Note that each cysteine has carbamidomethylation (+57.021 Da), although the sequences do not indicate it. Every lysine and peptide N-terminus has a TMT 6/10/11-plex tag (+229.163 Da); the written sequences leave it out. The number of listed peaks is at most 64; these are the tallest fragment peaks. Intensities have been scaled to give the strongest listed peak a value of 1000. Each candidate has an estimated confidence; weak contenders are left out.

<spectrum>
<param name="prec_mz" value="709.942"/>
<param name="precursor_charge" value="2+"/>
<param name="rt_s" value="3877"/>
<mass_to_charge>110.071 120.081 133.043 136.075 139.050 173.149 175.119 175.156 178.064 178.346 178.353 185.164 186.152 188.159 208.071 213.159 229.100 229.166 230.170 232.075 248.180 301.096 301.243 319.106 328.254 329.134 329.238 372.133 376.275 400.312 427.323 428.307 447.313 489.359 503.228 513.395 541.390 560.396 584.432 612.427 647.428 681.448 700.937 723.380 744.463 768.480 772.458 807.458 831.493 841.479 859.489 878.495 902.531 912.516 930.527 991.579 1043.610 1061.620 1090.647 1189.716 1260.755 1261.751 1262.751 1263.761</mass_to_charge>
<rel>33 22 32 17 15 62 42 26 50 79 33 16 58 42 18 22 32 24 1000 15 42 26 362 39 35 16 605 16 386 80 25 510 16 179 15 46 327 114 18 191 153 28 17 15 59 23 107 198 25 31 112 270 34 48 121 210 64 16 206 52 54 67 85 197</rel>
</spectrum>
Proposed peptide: VVLACSALK 0.99
Modifications: only the fixed ones
Molecular formula: C58[13C]8H117N13[15N]2O16S
Explained intensity: 82%
Bond coverage: 8 of 8
Labelled peaks: 230.17: cleaved tag, 329.24: b1, 428.31: b2, 376.28: y1, 301.24: a1, 541.39: b3, 878.50: y6, 991.58: y7, 1090.65: y8, 807.46: y5, 612.43: b4, 489.36: y2, 647.43: y4, 930.53: b7, 560.40: y3, 859.49: b6, 772.46: b5, 400.31: a2, 1043.61: b8, 744.46: a5, 912.52: b7-H2O, 513.40: a3, 319.11: internal ACS, 902.53: a7, 133.04: imm(C(cam)), 841.48: b6-H2O, 301.10: internal ACS-H2O, 831.49: a6, 213.16: internal VL, 584.43: a4, 700.94: parent-H2O^2+, 185.16: internal VL-CO, 232.08: internal AC

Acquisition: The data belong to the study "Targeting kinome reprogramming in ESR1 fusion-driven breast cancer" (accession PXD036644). Species in the dataset: Homo sapiens and Mus musculus. Recorded for this sample: material: patient-derived xenograft tumor; clinical group: ER-positive breast cancer; fraction: 04. Digest: trypsin. Acquisition details: instrument LTQ Orbitrap, fragmentation HCD.